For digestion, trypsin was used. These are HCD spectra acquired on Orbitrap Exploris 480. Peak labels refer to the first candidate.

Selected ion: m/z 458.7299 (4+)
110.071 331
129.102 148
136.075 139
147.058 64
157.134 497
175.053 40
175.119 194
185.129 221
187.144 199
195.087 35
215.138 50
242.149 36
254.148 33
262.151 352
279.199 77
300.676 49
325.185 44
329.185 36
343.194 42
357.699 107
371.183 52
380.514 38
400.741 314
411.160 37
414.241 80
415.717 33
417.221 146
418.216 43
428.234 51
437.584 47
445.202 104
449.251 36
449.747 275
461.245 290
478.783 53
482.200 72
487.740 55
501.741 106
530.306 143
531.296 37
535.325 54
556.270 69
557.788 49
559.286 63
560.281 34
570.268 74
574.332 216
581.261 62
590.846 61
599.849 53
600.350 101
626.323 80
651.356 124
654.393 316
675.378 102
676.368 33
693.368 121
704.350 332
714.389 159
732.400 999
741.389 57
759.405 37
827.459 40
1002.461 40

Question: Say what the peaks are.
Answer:
- y1 +R, 175.119
- y4 +NGA, 417.221
- y5 +I, 530.306
- y6 +Y, 693.368
- y7++ +H, 415.717
- y10++ +GNL, 557.788
- y11++ +H, 626.323
- b2 +HG, 195.087
- b4 +TD, 411.160
- b5 +A, 482.200
- b6 +V, 581.261
- b9++ +HGN, 445.202
- b10 +L, 1002.461
- b10++, 501.741
- b11++ +H, 570.268
- b11+++, 380.514
- imm H, 110.071
- imm Y, 136.075

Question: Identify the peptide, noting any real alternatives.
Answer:
1) HGTDAVHGNLHYINGAR, probability 0.99

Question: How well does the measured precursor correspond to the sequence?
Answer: Calculated m/z: 458.7291; error: +1.7 ppm.

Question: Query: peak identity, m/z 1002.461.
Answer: The peak at m/z 1002.461 is assigned to b10, which represents the first 10 residues (HGTDAVHGNL), charge 1+.

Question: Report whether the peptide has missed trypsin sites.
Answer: There are none.